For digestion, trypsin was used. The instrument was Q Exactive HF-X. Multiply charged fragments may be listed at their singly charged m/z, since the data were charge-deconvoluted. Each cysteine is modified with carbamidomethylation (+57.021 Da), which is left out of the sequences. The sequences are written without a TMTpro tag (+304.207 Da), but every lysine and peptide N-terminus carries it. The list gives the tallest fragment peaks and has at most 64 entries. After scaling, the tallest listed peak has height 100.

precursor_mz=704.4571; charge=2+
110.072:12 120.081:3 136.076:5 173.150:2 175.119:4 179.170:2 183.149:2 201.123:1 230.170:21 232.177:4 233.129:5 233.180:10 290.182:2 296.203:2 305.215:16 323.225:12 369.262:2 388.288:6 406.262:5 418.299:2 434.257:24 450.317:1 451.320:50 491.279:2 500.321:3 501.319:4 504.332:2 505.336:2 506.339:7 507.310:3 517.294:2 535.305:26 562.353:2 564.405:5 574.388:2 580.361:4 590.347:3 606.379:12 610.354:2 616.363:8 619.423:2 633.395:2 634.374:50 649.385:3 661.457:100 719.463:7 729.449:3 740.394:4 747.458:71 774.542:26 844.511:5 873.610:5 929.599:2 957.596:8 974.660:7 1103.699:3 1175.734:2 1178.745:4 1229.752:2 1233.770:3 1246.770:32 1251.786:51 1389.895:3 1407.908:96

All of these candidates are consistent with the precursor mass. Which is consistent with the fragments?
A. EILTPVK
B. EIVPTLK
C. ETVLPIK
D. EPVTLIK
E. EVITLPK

C - ETVLPIK.

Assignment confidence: 99%
Identified fragments: 201.123 [internal-TV], 305.215 [whole tag], 406.262 [a1+], 434.257 [b1+], 451.320 [y1+], 507.310 [a2+], 517.294 [b2-H2O+], 535.305 [b2+], 564.405 [y2+], 606.379 [a3+], 616.363 [b3-H2O+], 634.374 [b3+], 661.457 [y3+], 719.463 [a4+], 729.449 [b4-H2O+], 747.458 [b4+], 774.542 [y4+], 844.511 [b5+], 873.610 [y5+], 929.599 [a6+], 957.596 [b6+], 974.660 [y6+], 1407.908 [prec+]